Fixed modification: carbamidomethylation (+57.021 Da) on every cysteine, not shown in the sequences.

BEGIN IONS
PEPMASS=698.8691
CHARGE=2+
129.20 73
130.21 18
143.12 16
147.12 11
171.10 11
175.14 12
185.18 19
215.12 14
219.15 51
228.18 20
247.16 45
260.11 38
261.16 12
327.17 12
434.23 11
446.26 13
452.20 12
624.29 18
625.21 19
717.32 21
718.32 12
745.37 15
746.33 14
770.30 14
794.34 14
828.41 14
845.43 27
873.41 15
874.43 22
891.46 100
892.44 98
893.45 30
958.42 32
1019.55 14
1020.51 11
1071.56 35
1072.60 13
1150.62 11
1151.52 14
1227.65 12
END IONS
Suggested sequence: FVMKPGLSNFEK, probability 0.99
Elemental formula: C65H101N15O17S; Calculated monoisotopic mass: 1395.7221 Da; Measured neutral mass: 1395.724 Da; Order taken from the database: F1-V2, G6-L7, S8-E11
Marked peaks: {"891.46": "y8+", "129.20": "y1-H2O+", "219.15": "a2+", "247.16": "b2+", "874.43": "y8-NH3+", "624.29": "y5+", "873.41": "y8-H2O+", "794.34": "y7+", "1019.55": "y9+", "446.26": "y8++", "147.12": "y1+", "1150.62": "y10+", "1020.51": "y9+ isotope"}

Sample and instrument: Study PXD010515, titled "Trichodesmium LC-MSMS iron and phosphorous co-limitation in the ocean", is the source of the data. Sample source (organism): Trichodesmium erythraeum IMS101. Conditions of this sample: strain: IMS101. Digestion protease: trypsin. The instrument in this experiment was Orbitrap Fusion. Fragment tolerance: 0.5 m/z.